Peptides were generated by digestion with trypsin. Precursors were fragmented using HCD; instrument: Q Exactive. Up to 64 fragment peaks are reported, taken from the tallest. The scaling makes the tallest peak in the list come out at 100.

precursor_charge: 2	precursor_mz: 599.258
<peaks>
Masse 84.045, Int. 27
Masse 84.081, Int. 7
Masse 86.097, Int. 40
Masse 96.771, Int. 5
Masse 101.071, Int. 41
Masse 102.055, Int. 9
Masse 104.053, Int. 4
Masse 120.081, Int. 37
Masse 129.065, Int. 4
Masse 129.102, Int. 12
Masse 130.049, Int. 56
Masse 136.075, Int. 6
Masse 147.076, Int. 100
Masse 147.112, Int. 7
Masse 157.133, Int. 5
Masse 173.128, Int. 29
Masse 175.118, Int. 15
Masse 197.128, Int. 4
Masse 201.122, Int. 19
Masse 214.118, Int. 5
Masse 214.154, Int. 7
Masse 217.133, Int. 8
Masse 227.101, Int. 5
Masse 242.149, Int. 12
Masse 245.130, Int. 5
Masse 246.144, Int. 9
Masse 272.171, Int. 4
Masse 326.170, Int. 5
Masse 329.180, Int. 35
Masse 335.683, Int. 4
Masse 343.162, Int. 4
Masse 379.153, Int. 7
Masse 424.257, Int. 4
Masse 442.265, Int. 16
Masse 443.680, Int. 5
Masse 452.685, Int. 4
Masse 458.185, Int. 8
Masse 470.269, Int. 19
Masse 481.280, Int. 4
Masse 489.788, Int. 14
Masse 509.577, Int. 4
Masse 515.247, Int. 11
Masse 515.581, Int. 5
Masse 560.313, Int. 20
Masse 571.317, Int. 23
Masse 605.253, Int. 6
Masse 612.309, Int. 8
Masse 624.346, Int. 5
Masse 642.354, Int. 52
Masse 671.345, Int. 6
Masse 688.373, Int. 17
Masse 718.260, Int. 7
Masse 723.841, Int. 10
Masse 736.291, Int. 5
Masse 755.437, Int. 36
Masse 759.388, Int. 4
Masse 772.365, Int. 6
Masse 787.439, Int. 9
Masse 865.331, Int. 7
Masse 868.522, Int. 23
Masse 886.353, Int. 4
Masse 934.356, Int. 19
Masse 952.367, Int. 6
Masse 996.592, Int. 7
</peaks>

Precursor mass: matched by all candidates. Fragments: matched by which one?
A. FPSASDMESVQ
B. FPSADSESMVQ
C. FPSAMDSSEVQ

The answer is A, FPSASDMESVQ.

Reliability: confident
Fragment ions: 84.05 is Imm-E-H2O; 101.07 is Imm-Q; 102.06 is Imm-E; 104.05 is Imm-M; 120.08 is Imm-F; 129.07 is y1-H2O; 130.05 is y1-NH3; 147.08 is y1; 217.13 is a2; 245.13 is b2; 246.14 is y2; 343.16 is int(PSAS); 458.19 is int(PSASD); 605.25 is b6; 736.29 is b7; 865.33 is b8; 934.36 is b9-H2O; 952.37 is b9